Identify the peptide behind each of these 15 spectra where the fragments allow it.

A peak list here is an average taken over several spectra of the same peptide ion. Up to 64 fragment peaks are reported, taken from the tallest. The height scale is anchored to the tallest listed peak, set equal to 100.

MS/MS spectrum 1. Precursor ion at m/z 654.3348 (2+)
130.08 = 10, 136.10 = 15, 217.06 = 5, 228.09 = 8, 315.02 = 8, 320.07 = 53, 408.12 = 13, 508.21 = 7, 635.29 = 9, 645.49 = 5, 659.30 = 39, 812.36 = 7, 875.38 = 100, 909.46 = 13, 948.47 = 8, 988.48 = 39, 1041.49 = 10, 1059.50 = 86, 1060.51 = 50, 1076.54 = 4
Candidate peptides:
1. TM[+15.9949]AITDQATALR - very likely
Elemental formula: C53H94N16O20S
Calculated monoisotopic mass: 1306.6551 Da
Peak identities:
320.07	b3
645.49	p-H2O++
659.30	y6
875.38	y8
988.48	y9
1041.49	y10-H2O
1059.50	y10
1060.51	y10 isotope

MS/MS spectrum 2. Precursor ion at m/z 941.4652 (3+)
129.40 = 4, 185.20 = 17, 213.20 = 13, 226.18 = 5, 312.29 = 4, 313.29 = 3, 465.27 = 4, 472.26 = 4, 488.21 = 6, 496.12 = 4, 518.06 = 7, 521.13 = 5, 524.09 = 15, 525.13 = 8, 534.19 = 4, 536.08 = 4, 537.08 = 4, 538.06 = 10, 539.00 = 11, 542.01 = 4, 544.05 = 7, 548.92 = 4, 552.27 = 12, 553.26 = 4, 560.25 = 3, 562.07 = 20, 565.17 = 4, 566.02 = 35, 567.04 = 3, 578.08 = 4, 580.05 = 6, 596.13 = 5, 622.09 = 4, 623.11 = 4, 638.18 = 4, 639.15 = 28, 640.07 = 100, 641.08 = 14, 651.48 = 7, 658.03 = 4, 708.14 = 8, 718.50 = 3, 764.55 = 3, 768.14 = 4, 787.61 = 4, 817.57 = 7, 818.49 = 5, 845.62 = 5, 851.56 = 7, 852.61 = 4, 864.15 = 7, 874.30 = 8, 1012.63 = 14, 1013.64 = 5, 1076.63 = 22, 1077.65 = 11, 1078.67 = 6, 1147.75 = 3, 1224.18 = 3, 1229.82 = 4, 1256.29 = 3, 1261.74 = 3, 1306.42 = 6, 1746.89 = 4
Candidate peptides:
1. VIVYEGRPSIDC[+57.0215]TANAPQSLVSGM[+15.9949]NK - very likely
Elemental formula: C119H196N34O41S2
Calculated monoisotopic mass: 2821.3739 Da
Peak identities:
185.20	a2
213.20	b2
312.29	b3
465.27	y4
539.00	y10++
552.27	y5
553.26	y5 isotope
651.48	y6
658.03	y13-H2O++
764.55	y7
817.57	b7
818.49	b7 isotope
851.56	y8
852.61	y8 isotope
874.30	b16++
1076.63	y10
1077.65	y10 isotope
1147.75	y11
1229.82	b11
1256.29	y23++
1261.74	y12
1746.89	b16

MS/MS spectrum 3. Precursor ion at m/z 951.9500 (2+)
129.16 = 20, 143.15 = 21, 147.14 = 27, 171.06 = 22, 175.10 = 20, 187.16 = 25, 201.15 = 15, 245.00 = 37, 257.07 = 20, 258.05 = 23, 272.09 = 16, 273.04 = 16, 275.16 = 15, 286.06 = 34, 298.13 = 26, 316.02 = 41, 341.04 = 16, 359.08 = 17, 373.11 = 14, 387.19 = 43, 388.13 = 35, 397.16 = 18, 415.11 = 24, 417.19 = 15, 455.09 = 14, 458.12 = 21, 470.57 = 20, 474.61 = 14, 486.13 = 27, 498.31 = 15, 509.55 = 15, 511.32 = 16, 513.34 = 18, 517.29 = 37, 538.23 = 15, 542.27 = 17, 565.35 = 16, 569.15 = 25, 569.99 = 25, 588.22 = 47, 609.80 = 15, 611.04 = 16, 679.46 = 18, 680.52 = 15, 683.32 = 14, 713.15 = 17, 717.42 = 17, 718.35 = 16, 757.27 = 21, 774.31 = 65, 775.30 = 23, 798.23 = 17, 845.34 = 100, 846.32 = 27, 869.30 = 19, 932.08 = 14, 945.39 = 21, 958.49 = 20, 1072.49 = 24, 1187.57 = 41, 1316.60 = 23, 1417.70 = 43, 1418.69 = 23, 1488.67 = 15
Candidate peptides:
1. VADEATEDNIAGEAELQK - near certain
Elemental formula: C78H127N21O34
Calculated monoisotopic mass: 1901.8854 Da
Peak identities:
143.15	a2
147.14	y1
171.06	b2
257.07	y2-H2O
258.05	a3 or y2-NH3
275.16	y2
286.06	b3
387.19	a4
397.16	b4-H2O
415.11	b4
458.12	a5
486.13	b5
517.29	y4
569.15	b6-H2O
588.22	y5
717.42	y6
757.27	y7-NH3
774.31	y7
775.30	y7 isotope
845.34	y8
846.32	y8 isotope
945.39	b9
958.49	y9
1072.49	y10
1187.57	y11
1316.60	y12
1417.70	y13
1418.69	y13 isotope
1488.67	y14

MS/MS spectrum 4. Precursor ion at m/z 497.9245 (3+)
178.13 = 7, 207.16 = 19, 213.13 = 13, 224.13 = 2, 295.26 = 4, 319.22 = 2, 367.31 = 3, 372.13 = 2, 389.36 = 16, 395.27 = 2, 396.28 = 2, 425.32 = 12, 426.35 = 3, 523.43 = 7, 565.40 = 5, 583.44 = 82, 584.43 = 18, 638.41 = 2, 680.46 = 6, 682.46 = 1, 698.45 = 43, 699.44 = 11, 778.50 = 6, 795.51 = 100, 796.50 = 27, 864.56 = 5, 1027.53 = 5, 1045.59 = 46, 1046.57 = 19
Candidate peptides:
1. VAYLYSPDGTLHR - very likely
Elemental formula: C68H102N18O20
Calculated monoisotopic mass: 1490.7518 Da
Peak identities:
213.13	y3++
295.26	y2-NH3
425.32	y3
426.35	y3 isotope
523.43	y9++
565.40	y5-H2O
583.44	y5
584.43	y5 isotope
680.46	y6-H2O
698.45	y6
699.44	y6 isotope
778.50	y7-NH3
795.51	y7
796.50	y7 isotope
864.56	y8-H2O
1027.53	y9-H2O
1045.59	y9
1046.57	y9 isotope

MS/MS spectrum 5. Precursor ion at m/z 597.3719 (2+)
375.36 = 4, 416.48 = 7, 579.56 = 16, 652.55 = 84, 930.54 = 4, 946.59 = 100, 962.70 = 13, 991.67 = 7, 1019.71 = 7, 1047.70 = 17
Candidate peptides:
1. RLIVIGPPGSGK - very likely
Elemental formula: C54H96N16O14
Calculated monoisotopic mass: 1192.7292 Da
Peak identities:
375.36	b7++
652.55	b6
962.70	a10
1047.70	b11

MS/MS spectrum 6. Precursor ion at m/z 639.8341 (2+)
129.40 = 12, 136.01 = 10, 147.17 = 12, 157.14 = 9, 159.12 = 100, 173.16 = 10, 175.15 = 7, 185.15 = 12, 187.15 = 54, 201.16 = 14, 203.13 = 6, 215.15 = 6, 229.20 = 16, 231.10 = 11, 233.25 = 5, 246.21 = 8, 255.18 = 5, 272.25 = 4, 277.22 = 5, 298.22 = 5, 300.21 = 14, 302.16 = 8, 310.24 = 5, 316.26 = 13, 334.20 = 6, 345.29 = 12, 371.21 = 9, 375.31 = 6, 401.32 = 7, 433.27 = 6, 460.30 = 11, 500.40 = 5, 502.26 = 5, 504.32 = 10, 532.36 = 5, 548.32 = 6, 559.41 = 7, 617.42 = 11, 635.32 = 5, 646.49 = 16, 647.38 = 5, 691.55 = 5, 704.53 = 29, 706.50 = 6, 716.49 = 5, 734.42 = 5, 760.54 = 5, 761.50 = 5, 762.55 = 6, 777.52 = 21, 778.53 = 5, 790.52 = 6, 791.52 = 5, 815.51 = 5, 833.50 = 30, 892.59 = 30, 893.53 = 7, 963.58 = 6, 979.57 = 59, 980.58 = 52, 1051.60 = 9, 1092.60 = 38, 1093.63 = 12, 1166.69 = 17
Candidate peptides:
1. SVLSDMSVDVVK - near certain
Elemental formula: C54H95N13O20S
Calculated monoisotopic mass: 1277.6537 Da
Peak identities:
147.17	y1
159.12	a2
187.15	b2
229.20	y2-NH3
246.21	y2
272.25	a3
300.21	b3
345.29	y3
460.30	y4
502.26	b5
559.41	y5
646.49	y6
647.38	y6 isotope
777.52	y7
778.53	y7 isotope
892.59	y8
893.53	y8 isotope
979.57	y9
1092.60	y10
1093.63	y10 isotope

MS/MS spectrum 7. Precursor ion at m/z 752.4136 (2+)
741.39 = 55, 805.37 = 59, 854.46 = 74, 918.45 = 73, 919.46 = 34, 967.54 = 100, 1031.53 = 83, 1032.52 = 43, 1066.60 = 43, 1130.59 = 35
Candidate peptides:
1. STGQVLLQLLEM[+15.9949]R - very likely
Elemental formula: C64H114N18O21S
Calculated monoisotopic mass: 1502.8127 Da
Peak identities:
805.37	y6
918.45	y7
919.46	y7 isotope
1031.53	y8
1032.52	y8 isotope
1130.59	y9

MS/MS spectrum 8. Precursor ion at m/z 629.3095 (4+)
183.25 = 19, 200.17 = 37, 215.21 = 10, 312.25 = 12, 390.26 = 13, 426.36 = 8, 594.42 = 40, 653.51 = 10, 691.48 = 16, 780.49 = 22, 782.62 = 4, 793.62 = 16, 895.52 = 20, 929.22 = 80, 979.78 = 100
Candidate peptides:
1. TDLNITSWLGRPQHDADFGWGK - very likely
Elemental formula: C113H164N32O34
Calculated monoisotopic mass: 2513.2088 Da
Peak identities:
312.25	b3-H2O
390.26	y3
426.36	b4-H2O
594.42	y5
653.51	y17+++
691.48	y6-H2O or y18+++
780.49	y7
895.52	y8
929.22	y16++
979.78	y17++

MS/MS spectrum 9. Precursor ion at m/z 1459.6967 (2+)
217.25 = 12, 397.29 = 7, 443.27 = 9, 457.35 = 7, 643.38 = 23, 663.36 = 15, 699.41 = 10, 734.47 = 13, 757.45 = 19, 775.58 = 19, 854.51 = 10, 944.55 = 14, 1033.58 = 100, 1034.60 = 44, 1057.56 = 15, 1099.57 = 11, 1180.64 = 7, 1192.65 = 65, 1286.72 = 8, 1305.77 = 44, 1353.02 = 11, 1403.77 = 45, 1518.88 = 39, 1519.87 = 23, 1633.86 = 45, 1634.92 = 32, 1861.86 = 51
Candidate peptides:
1. TISPSESGANIDLDDVLSAAQTAAESAER - very likely
Elemental formula: C119H196N34O51
Calculated monoisotopic mass: 2917.3789 Da
Peak identities:
944.55	b10
1033.58	y10
1034.60	y10 isotope
1057.56	b11
1286.72	y13-H2O
1353.02	y27++
1403.77	y14
1518.88	y15
1519.87	y15 isotope
1633.86	y16
1634.92	y16 isotope
1861.86	y18

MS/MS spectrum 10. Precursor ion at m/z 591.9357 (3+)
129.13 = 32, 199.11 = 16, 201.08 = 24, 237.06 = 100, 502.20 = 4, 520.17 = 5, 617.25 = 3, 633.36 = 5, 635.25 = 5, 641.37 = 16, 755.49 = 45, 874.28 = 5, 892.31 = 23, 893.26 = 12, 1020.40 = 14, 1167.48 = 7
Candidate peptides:
1. TYDLNFKEENNDGSK - very likely
Elemental formula: C75H112N20O30
Calculated monoisotopic mass: 1772.7853 Da
Peak identities:
129.13	y1-H2O
237.06	a2
520.17	y5
617.25	y6-NH3
641.37	y11++
755.49	y13++
874.28	y8-H2O
892.31	y8
893.26	y8 isotope
1020.40	y9
1167.48	y10

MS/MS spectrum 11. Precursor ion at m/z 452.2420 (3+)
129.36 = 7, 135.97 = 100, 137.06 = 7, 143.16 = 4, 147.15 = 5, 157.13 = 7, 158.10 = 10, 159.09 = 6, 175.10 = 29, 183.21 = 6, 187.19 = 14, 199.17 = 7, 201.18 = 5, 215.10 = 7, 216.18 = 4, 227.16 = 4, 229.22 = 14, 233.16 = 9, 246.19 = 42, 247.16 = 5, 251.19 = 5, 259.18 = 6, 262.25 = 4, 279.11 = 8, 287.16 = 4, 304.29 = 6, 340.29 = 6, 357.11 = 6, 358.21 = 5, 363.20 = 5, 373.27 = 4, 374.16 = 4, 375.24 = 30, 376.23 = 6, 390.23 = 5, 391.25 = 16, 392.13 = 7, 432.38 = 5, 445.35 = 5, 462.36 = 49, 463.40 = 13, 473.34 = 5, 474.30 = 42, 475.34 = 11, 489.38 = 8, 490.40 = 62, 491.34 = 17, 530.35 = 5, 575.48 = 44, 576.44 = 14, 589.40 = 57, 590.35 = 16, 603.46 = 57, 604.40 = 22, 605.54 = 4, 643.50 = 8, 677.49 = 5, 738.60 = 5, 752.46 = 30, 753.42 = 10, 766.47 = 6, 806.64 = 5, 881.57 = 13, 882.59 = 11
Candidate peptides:
1. RFSVLYDVEAR - near certain
Elemental formula: C61H95N17O18
Calculated monoisotopic mass: 1353.7041 Da
Peak identities:
135.97	immonium Y
157.13	y1-H2O
158.10	y1-NH3
175.10	y1
229.22	y2-NH3
246.19	y2
287.16	b2-NH3
304.29	b2
363.20	a3
373.27	b3-H2O
375.24	y3
376.23	y3 isotope
391.25	b3
462.36	a4
473.34	b4-NH3
474.30	y4
475.34	y4 isotope
490.40	b4
491.34	b4 isotope
589.40	y5
590.35	y5 isotope
603.46	b5
604.40	b5 isotope
752.46	y6
753.42	y6 isotope
766.47	b6
881.57	b7

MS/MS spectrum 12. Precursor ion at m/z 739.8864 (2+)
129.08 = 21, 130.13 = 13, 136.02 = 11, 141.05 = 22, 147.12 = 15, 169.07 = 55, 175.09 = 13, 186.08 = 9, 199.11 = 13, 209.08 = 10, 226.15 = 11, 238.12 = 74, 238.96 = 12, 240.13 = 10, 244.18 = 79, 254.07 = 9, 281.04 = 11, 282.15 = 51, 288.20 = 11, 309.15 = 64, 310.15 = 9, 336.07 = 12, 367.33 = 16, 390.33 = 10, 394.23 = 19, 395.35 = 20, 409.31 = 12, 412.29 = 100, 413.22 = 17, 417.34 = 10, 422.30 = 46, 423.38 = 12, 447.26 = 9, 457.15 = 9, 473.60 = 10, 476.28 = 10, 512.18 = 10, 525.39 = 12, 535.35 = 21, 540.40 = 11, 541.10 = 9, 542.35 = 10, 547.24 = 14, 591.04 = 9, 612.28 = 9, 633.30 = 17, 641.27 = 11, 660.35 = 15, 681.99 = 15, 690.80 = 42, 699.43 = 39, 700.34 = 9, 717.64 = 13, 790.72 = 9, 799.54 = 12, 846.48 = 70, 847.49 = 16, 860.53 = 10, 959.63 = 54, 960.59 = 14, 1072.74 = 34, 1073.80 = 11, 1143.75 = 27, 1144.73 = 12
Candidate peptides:
1. S[+79.9663]APALLFSSLPAPK - near certain
Elemental formula: C66H108N15O21P
Calculated monoisotopic mass: 1477.7582 Da
Peak identities:
129.08	y1-H2O
141.05	b2-H3PO4
147.12	y1
226.15	y2-H2O
238.12	b3-H3PO4
244.18	y2
309.15	b4-H3PO4
336.07	b3
394.23	y4-H2O
412.29	y4
413.22	y4 isotope
422.30	b5-H3PO4
423.38	b5-H3PO4 isotope
525.39	y5
535.35	b6-H3PO4
612.28	y6
633.30	b6
690.80	p-H3PO4++
699.43	y7
700.34	y7 isotope
846.48	y8
847.49	y8 isotope
959.63	y9
960.59	y9 isotope
1072.74	y10
1073.80	y10 isotope
1143.75	y11
1144.73	y11 isotope

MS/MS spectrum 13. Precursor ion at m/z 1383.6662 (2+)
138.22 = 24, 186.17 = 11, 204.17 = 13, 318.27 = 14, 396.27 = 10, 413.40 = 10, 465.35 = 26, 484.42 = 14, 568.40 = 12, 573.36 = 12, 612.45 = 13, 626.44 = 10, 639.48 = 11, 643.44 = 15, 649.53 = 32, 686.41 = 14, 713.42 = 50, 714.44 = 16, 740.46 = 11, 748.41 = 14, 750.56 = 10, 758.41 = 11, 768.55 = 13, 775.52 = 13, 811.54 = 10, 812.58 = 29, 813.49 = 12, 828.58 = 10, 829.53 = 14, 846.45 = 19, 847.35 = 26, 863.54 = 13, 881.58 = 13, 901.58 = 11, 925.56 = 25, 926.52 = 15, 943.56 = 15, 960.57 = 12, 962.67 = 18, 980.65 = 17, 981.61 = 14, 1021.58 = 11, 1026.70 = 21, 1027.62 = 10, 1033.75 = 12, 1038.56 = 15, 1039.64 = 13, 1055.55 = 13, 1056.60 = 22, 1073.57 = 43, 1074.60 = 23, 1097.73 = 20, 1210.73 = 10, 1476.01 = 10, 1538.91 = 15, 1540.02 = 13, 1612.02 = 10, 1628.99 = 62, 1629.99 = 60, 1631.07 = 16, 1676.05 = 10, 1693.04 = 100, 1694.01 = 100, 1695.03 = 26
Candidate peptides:
1. TASQSDANAN[+0.9840]LPGPGSSLATLVTM[+15.9949]FGNK - likely
2. TASQSDAN[+0.9840]ANLPGPGSSLATLVTM[+15.9949]FGNK - long shot
The site of the modification is ambiguous.
Peak identities under the best match:
318.27	y3
465.35	y4
573.36	b6-NH3
612.45	y5
643.44	b7-H2O
713.42	y6
714.44	y6 isotope
758.41	b8-NH3
775.52	b8
812.58	y7
813.49	y7 isotope
828.58	b9-H2O
829.53	b9-NH3
846.45	b9
847.35	y17++
925.56	y8
926.52	y8 isotope
943.56	b10-H2O
1026.70	y9
1027.62	y9 isotope
1056.60	b11-H2O
1074.60	b11
1097.73	y10
1210.73	y11
1538.91	y15
1540.02	y15 isotope
1693.04	y17
1694.01	y17 isotope

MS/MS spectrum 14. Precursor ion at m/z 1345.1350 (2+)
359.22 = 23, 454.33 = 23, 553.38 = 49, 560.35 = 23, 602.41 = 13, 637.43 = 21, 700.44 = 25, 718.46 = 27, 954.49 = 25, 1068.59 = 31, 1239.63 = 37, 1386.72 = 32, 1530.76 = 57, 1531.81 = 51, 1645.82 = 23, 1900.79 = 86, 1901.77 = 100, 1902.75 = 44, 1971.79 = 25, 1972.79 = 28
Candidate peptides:
1. SAAVELFAPSADGSFGDLESTYEAVR - very likely
Elemental formula: C118H177N29O43
Calculated monoisotopic mass: 2688.2555 Da
Peak identities:
553.38	b6-H2O
637.43	y5
700.44	b7-H2O
718.46	b7
954.49	y8
1239.63	y11
1386.72	y12
1530.76	y14
1531.81	y14 isotope
1645.82	y15
1900.79	y18
1901.77	y18 isotope
1971.79	y19
1972.79	y19 isotope

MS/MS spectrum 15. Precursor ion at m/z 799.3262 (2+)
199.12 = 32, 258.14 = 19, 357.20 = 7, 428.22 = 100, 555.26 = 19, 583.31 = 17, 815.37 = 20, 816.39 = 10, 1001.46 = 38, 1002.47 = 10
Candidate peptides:
1. TPVEQEMADAPTAS[+79.9663]A - toss-up
2. TPVEQEMADAPT[+79.9663]ASA - long shot
The site of the modification is ambiguous.
Peak identities under the best match:
199.12	b2
428.22	y5-H3PO4
555.26	b5
815.37	b7
1001.46	b9
1002.47	b9 isotope

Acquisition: Species sampled: Zea mays. The fragments were produced by HCD. Fragment m/z values are accurate only to about 0.5.